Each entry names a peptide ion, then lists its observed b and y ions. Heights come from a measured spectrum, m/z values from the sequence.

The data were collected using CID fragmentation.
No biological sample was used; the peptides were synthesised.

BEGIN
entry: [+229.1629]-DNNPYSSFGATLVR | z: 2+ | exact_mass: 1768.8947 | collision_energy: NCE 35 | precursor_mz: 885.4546
peak_mz, Abundance, ion
274.1874, 10, y2
345.1971, 210, b1
387.2714, 20, y3
459.2401, 160, b2
488.3191, 40, y4
559.3562, 40, y5
573.2830, 550, b3
599.3168, 20, y11^2
616.3777, 120, y6
670.3358, 90, b4
763.4461, 120, y7
833.3991, 220, b5
850.4781, 170, y8
920.4312, 180, b6
937.5101, 260, y9
1007.4631, 120, b7
1100.5735, 120, y10
1154.5316, 100, b8
1197.6262, 1000, y11
1211.5530, 90, b9
1282.5901, 110, b10
1311.6692, 170, y12
1383.6378, 70, b11
1425.7122, 310, y13
1496.7219, 60, b12
1595.7903, 160, b13
END

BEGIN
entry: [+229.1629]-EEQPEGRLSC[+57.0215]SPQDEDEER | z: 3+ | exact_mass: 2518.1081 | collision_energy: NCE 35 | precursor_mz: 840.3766
peak_mz, Abundance, ion
304.1616, 150, y2
359.2128, 60, b1
433.2041, 220, y3
460.6832, 20, y7^2
488.2554, 170, b2
509.2096, 10, y8^2
528.2696, 60, b7^2
548.2311, 70, y4
584.8116, 20, b8^2
616.3140, 220, b3
628.3276, 30, b9^2
677.2737, 390, y5
708.3430, 50, b10^2
713.3668, 20, b4
751.8589, 120, b11^2
792.3006, 40, y6
810.8495, 20, y13^2
842.4093, 30, b5
864.4147, 80, b13^2
899.4308, 20, b6
903.8816, 20, y15^2
920.3592, 10, y7
921.9281, 1000, b14^2
952.4080, 120, y16^2
986.4494, 150, b15^2
1016.4373, 80, y17^2
1017.4120, 120, y8
1043.9629, 800, b16^2
1055.5319, 10, b7
1080.9585, 80, y18^2
1104.4440, 40, y9
1108.4841, 470, b17^2
1173.0055, 320, b18^2
1264.4746, 20, y10
1351.5067, 40, y11
1464.5907, 40, y12
1502.7107, 10, b11
1599.7634, 10, b12
END

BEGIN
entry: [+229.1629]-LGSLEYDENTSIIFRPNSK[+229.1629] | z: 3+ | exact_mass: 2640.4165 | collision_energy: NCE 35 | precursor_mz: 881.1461
peak_mz, Abundance, ion
337.7054, 10, y4^2
343.2543, 70, b1
376.2757, 140, y1
400.2757, 100, b2
415.7559, 40, y5^2
463.3078, 80, y2
487.3078, 130, b3
489.2901, 60, y6^2
545.8322, 80, y7^2
577.3507, 50, y3
600.3918, 160, b4
602.3742, 120, y8^2
645.8902, 120, y9^2
674.4034, 610, y4
696.4141, 980, y10^2
729.4344, 430, b5
753.4355, 360, y11^2
817.9568, 1000, y12^2
830.5046, 120, y5
892.4977, 130, b6
957.0020, 130, y14^2
977.5730, 130, y6
984.5174, 230, b15^2
1007.5247, 610, b7
1021.5233, 290, y15^2
1033.0438, 40, b16^2
1078.0653, 90, y16^2
1090.0653, 50, b17^2
1090.6571, 190, y7
1121.5813, 180, y17^2
1133.5813, 80, b18^2
1136.5673, 170, b8
1150.0920, 270, y18^2
1203.7411, 50, y8
1250.6102, 70, b9
1290.7732, 70, y9
1351.6578, 40, b10
1391.8208, 50, y10
1438.6899, 30, b11
1505.8638, 20, y11
1551.7739, 10, b12
1634.9064, 20, y12
END

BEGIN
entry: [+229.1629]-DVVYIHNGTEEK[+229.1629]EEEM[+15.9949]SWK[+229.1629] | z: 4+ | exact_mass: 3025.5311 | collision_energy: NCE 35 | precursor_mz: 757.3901
peak_mz, Abundance, ion
345.1971, 58, b1
376.2757, 140, y1
444.2656, 35, b2
463.2362, 23, y5^2
478.7738, 233, b6^2
535.7952, 151, b7^2
543.3340, 116, b3
562.3550, 105, y2
564.3060, 58, b8^2
592.2787, 35, y7^2
600.3026, 12, y10^3
614.8298, 23, b9^2
615.3367, 81, b12^3
633.9852, 12, y11^3
649.3871, 128, y3
652.9924, 58, y12^3
658.3508, 105, b13^3
679.3511, 70, b10^2
691.0067, 23, y13^3
701.3651, 93, b14^3
706.3973, 349, b4
736.6929, 1000, y14^3
743.8724, 105, b11^2
770.9077, 47, y8^2
774.3876, 35, y15^3
793.3911, 151, b16^3
796.4225, 93, y4
819.4814, 477, b5
822.4017, 93, b17^3
828.7421, 12, y16^3
835.4290, 70, y9^2
861.7649, 47, y17^3
884.4282, 35, b18^3
894.7877, 35, y18^3
899.9503, 116, y10^2
925.4651, 58, y5
950.4741, 105, y11^2
956.5403, 70, b6
978.9849, 384, y12^2
987.0226, 58, b13^2
1036.0063, 488, y13^2
1051.5439, 35, b14^2
1054.5077, 47, y6
1104.5358, 81, y14^2
1116.0652, 47, b15^2
1183.5503, 23, y7
1357.6949, 23, b10
END

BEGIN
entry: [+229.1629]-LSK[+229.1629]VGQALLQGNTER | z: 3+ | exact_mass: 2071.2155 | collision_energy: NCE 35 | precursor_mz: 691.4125
peak_mz, Abundance, ion
304.1616, 13, y2
343.2543, 101, b1
394.2757, 101, b3^2
405.2092, 25, y3
430.2863, 127, b2
443.8099, 114, b4^2
472.3207, 139, b5^2
519.2521, 25, y4
536.3500, 418, b6^2
571.8685, 646, b7^2
576.2736, 177, y5
628.4105, 1000, b8^2
643.3466, 25, y12^2
684.9526, 101, b9^2
704.3322, 101, y6
748.9819, 279, b10^2
777.4926, 76, b11^2
787.5442, 25, b3
817.4163, 291, y7
821.9755, 76, y13^2
834.5141, 177, b12^2
865.4915, 468, y14^2
885.0379, 38, b13^2
886.6126, 38, b4
930.5003, 165, y8
943.6341, 25, b5
949.5592, 291, b14^2
1001.5374, 152, y9
1071.6926, 25, b6
1129.5961, 25, y10
1142.7297, 13, b7
1186.6174, 114, y11
1255.8138, 25, b8
1285.6859, 25, y12
1368.8979, 13, b9
END

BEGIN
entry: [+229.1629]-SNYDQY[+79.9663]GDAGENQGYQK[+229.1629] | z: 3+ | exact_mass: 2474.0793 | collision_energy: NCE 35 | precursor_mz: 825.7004
peak_mz, Abundance, ion
334.2025, 14, y3^2
362.7132, 14, y4^2
376.2757, 567, y1
426.7425, 54, y5^2
431.2452, 27, b2
483.7639, 284, y6^2
504.3343, 824, y2
548.2852, 68, y7^2
576.7960, 203, y8^2
594.3085, 81, b3
612.3145, 203, y9^2
667.3976, 378, y3
669.8280, 81, y10^2
698.3387, 216, y11^2
709.3354, 135, b4
724.4191, 1000, y4
837.3940, 189, b5
852.4777, 149, y5
883.8829, 54, y13^2
941.3963, 54, y14^2
966.5206, 243, y6
1022.9280, 27, y15^2
1079.9495, 27, y16^2
1080.4237, 270, b6
1095.5632, 27, y7
1137.4452, 95, b7
1152.5847, 108, y8
1223.6218, 14, y9
1252.4720, 297, b8
1323.5092, 486, b9
1380.5306, 81, b10
1509.5732, 203, b11
1623.6162, 68, b12
END

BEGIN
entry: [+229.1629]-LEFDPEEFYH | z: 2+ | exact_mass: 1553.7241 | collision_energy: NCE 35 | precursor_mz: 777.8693
peak_mz, Abundance, ion
319.1401, 70, y2
343.2543, 20, b1
466.2085, 50, y3
472.2969, 40, b2
595.2511, 50, y4
619.3653, 40, b3
734.3922, 1000, b4
821.3464, 570, y6
831.4450, 10, b5
960.4876, 90, b6
1083.4418, 20, y8
1089.5302, 200, b7
1212.4844, 10, y9
1236.5986, 200, b8
1399.6619, 310, b9
END

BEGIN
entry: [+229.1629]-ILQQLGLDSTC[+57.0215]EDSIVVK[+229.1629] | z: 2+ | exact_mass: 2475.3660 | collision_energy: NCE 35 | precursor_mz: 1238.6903
peak_mz, Abundance, ion
376.2757, 221, y1
456.3383, 162, b2
475.3441, 279, y2
574.4125, 309, y3
584.3969, 279, b3
687.4966, 74, y4
712.4555, 485, b4
774.5287, 647, y5
797.9134, 74, y12^2
825.5396, 456, b5
826.4241, 235, y13^2
882.5610, 353, b6
889.5556, 147, y6
946.9955, 15, y15^2
995.6451, 382, b7
1011.0248, 15, y16^2
1018.5982, 88, y7
1067.5668, 59, y17^2
1110.6720, 1000, b8
1178.6288, 177, y8
1197.7041, 147, b9
1279.6765, 103, y9
1298.7517, 74, b10
1366.7085, 721, y10
1458.7823, 44, b11
1481.7355, 265, y11
1587.8250, 74, b12
1594.8196, 88, y12
1651.8411, 368, y13
1702.8519, 309, b13
1764.9250, 132, y14
1789.8839, 44, b14
1892.9836, 44, y15
1902.9680, 88, b15
END

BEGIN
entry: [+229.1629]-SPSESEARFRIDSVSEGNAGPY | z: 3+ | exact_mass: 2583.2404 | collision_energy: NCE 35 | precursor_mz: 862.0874
peak_mz, Abundance, ion
279.1339, 110, y2
317.2022, 70, b1
336.1554, 40, y3
407.1925, 10, y4
501.2870, 30, b3
521.2354, 20, y5
537.2749, 50, b8^2
578.2569, 50, y6
610.8091, 40, b9^2
630.3297, 180, b4
682.8257, 10, y13^2
688.8596, 100, b10^2
707.2995, 30, y7
717.3616, 120, b5
745.4017, 70, b11^2
794.3315, 350, y8
802.9152, 1000, b12^2
834.4105, 20, y15^2
846.4042, 260, b6
869.9290, 390, y16^2
893.4000, 10, y9
895.9653, 20, b14^2
917.4413, 30, b7
934.4503, 20, y17^2
939.4814, 20, b15^2
977.9663, 370, y18^2
980.4319, 190, y10
1004.0027, 240, b16^2
1032.5134, 30, b17^2
1042.4875, 20, y19^2
1073.5425, 20, b8
1086.0037, 20, y20^2
1089.5349, 60, b18^2
1095.4589, 40, y11
1125.0535, 100, b19^2
1134.5300, 380, y21^2
1153.5642, 220, b20^2
1511.7125, 20, y14
END